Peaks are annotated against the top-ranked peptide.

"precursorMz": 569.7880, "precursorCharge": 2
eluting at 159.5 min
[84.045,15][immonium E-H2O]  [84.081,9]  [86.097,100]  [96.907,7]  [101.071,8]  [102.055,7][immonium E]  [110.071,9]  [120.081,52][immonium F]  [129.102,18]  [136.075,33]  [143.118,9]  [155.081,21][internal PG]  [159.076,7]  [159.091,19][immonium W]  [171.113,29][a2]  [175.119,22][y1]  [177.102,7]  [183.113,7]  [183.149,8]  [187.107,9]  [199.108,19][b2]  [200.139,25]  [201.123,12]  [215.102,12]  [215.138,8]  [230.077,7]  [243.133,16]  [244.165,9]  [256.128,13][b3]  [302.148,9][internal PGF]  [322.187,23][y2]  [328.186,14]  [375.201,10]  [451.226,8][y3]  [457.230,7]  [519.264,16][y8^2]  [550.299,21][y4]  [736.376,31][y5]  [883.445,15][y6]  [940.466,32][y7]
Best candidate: TPGFWVEFR 0.99
Calculated mass: 1137.5607 Da | Error: +0.6 ppm | Explained intensity: 50% | Observed mass: 1137.561 Da

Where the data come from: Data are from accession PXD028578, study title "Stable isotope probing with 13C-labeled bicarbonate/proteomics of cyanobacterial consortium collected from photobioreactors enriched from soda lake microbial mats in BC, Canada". The sample comes from Phormidium sp. OSCR. Conditions of this sample: material: cell pellet; treatment: 13C-bicarbonate (2% 13C); setting: stirred photobioreactor, 16:8 h light:dark. Cleaved with trypsin. Precursors were fragmented using HCD; instrument: Q Exactive.